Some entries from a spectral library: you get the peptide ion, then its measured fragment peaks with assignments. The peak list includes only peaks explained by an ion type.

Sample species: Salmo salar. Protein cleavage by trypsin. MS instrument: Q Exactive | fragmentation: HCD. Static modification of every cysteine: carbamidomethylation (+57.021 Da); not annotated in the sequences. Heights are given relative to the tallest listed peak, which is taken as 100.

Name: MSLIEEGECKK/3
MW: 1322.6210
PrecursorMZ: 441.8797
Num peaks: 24
102.06 18 Imm-E
104.05 95 Imm-M
129.10 100 y1-H2O+
130.09 37 y1-NH3+
147.11 50 y1+
191.08 29 a2+
201.07 7 b2-H2O+
219.08 8 b2+
275.21 8 y2+
311.15 7 y5++
314.15 10 b3-H2O+
314.21 8 internal SLI
347.10 7 internal GEC
366.67 9 y6-H2O++
431.19 16 y7-H2O++
435.23 12 y3+
440.20 6 y7++
496.74 19 y8++
596.79 10 y10++
621.30 23 y5+
750.34 25 y6+
861.37 15 y7-H2O+
879.38 46 y7+
992.46 17 y8+
Probability correct: 99%

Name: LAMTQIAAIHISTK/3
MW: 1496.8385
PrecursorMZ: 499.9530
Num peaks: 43
101.07 27 Imm-Q
104.05 46 Imm-M
110.07 25 Imm-H
129.10 19 y1-H2O+
130.09 11 y1-NH3+
147.11 15 y1+
157.13 100 a2+
175.09 16 internal AM-CO
185.13 65 b2+
203.08 12 internal AM
205.10 15 internal MT-CO
212.10 7 internal TQ-H2O
214.15 12 internal QI-CO
215.08 8 internal MT-H2O
223.16 8 internal IH-CO
230.11 56 internal TQ
233.09 12 internal MT
242.15 4 internal QI
248.16 10 y2+
251.15 19 internal IH
293.17 8 y5++
322.19 9 internal AIH
335.19 24 y3+
338.18 5 internal HIS
343.14 21 internal MTQ-H2O
343.20 7 internal TQI
361.16 10 internal MTQ
385.23 9 y7++
393.22 13 internal AAIH
420.75 5 y8++
448.28 17 y4+
477.29 6 y9++
532.31 18 y10-H2O++
545.27 4 b5+
585.34 29 y5+
591.84 4 y11++
658.36 4 b6+
698.42 14 y6+
769.46 24 y7+
822.47 4 y8-H2O+
840.49 53 y8+
953.58 24 y9+
1081.64 5 y10+
Probability correct: 99%

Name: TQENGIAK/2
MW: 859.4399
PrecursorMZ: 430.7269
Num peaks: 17
101.07 13 Imm-Q
129.10 100 y1-H2O+
130.09 44 y1-NH3+
147.11 67 y1+
200.14 16 y2-H2O+
212.10 17 b2-H2O+
218.15 75 y2+
230.11 57 b2+
283.10 16 internal ENG-H2O
301.11 15 internal ENG
331.23 11 y3+
371.20 27 y7-H2O++
388.25 18 y4+
502.29 19 y5+
613.33 17 y6-H2O+
631.34 73 y6+
742.37 30 y7-NH3+
Probability correct: 99%

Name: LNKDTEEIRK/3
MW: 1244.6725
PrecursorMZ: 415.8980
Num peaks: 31
102.06 22 Imm-E
129.10 100 y1-H2O+
147.11 15 y1+
211.11 11 b2-NH3+
228.13 15 b2+
243.14 11 internal NK
244.13 7 internal KD
264.17 23 y4-H2O++
273.17 10 y4++
303.21 17 y2+
328.69 8 y5-H2O++
358.17 9 internal NKD
378.20 7 y9+++
378.54 7 y9+++ M+1
388.22 9 y6++
410.22 9 precursor-NH3+++
436.73 8 y7-H2O++
445.73 18 y7++
471.26 8 b4+
500.77 9 y8-H2O++
501.27 9 y8-NH3++
509.78 40 y8++
528.28 6 internal EEIR
545.34 36 y4+
557.79 8 y9-H2O++
558.29 32 y9-NH3++
566.80 59 y9++
674.38 15 y5+
775.43 45 y6+
872.44 9 y7-H2O+
890.46 59 y7+
Probability correct: 99%

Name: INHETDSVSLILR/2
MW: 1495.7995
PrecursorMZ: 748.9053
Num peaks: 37
110.07 88 Imm-H
158.09 5 y1-NH3+
175.12 34 y1+
200.14 4 a2+
211.11 5 b2-NH3+
228.13 7 b2+
239.11 15 internal HE-CO
249.10 17 internal HE-H2O
252.11 25 internal NH
267.11 47 internal HE
271.18 7 y2-NH3+
288.20 12 y2+
347.18 16 b3-H2O+
348.17 23 b3-NH3+
365.19 41 b3+
381.15 11 internal NHE
401.29 8 y3+
466.24 6 a4+
477.21 12 b4-NH3+
483.19 4 internal HETD
494.24 19 b4+
514.37 6 y4+
595.28 5 b5+
601.40 20 y5+
626.34 20 y11-H2O++
635.34 69 y11++
683.85 12 y12-NH3++
692.37 13 y12++
700.47 10 y6+
740.40 23 precursor-NH3++
787.50 42 y7+
902.53 28 y8+
985.57 7 y9-H2O+
1003.58 100 y9+
1114.62 11 y10-H2O+
1132.62 55 y10+
1269.68 11 y11+
Probability correct: 99%